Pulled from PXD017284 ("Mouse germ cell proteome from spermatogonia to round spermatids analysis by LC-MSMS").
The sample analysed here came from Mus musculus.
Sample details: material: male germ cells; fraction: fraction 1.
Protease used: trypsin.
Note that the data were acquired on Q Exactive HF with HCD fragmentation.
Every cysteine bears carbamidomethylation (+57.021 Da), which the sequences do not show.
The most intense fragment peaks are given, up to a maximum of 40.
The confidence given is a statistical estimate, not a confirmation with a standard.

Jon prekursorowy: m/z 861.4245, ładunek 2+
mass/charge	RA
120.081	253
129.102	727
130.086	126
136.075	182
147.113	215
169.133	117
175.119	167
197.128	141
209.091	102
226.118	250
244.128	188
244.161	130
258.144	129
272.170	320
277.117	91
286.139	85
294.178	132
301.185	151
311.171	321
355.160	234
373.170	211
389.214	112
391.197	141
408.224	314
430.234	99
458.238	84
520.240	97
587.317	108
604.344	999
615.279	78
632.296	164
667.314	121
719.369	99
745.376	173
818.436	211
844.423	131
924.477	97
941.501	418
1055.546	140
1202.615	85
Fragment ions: imm F 120.081, y1-H2O 129.102, y1-NH3 130.086, y1 147.113, b2-H2O 226.118, b2 244.128, y2-NH3 258.144, int NPV 311.171, b3-H2O 355.160, b3 373.170, y3 389.214, int FNPV 458.238, b4 520.240, y5-NH3 615.279, y5 632.296, b5 667.314, y6 745.376, y8-NH3 924.477, y8 941.501, y9 1055.546, y10 1202.615
Peptide matches:
- DKEFFNPVLNENQK (0.99)
Elemental formula: C77H116N20O25
Precursor error: -4.4 ppm
Intensity explained: 53%
Species: Mus musculus
Residues whose order the peaks leave open: D1-K2, P7-V8, N10-E11, N12-Q13